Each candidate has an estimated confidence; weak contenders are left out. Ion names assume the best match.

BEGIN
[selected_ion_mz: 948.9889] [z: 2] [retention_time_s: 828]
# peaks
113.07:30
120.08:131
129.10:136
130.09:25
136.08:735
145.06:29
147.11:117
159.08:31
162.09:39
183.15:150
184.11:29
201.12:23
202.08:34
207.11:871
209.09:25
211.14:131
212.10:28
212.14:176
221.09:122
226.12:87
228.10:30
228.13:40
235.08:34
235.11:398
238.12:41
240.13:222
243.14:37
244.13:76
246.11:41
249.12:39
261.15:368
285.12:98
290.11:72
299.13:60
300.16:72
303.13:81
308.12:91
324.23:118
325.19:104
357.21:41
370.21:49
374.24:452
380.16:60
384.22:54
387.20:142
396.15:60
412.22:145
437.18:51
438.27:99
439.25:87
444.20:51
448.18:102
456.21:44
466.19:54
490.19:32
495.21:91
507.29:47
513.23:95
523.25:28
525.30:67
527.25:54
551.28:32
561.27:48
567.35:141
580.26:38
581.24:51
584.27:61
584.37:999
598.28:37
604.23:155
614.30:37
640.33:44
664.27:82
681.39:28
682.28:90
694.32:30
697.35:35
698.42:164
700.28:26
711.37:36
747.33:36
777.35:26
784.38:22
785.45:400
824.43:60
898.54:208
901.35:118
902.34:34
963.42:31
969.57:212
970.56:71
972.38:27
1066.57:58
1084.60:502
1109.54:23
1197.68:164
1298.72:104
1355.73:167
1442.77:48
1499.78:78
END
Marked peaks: imm(F) at 120.08, y1-H2O at 129.10, y1-NH3 at 130.09, imm(Y) at 136.08, internal GS at 145.06, y1 at 147.11, internal GT at 159.08, internal PI-CO at 183.15, internal NP-CO at 184.11, internal LS at 201.12, internal SN at 202.08, a2 at 207.11, internal PI at 211.14, internal NP at 212.10, internal YG at 221.09, internal SGT-H2O at 228.10, internal LN at 228.13, b2 at 235.11, y2-H2O at 243.14, y2-NH3 at 244.13, internal SGT at 246.11, y2 at 261.15, internal YGS-H2O at 290.11, internal SNP at 299.13, internal IDA at 300.16, internal GSGT at 303.13, internal YGS at 308.12, internal PIL at 324.23, internal NPI at 325.19, y3-NH3 at 357.21, y3 at 374.24, b3-H2O at 380.16, internal LSNP at 412.22, b4-H2O at 437.18, internal NPIL at 438.27, y5-NH3 at 567.35, b6-H2O at 581.24, y5 at 584.37, y6-NH3 at 681.39, b7-H2O at 682.28, y6 at 698.42, b7 at 700.28, y7 at 785.45, y8 at 898.54, y9 at 969.57, y10-H2O at 1066.57, y10 at 1084.60, y11 at 1197.68, y12 at 1298.72, y13 at 1355.73, y14 at 1442.77, y15 at 1499.78
Top candidate: SFYGSGTIDALSNPILNK
Conf.: firm
Other candidates: nothing close
Modifications: none
Error: +0.2 ppm
Share of listed intensity explained: 74%
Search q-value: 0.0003
Observed mass: 1895.963 Da
Order not shown by the fragments: S1-F2, P14-I15

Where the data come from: Proteolysis: trypsin. Instrument = Orbitrap Fusion Lumos.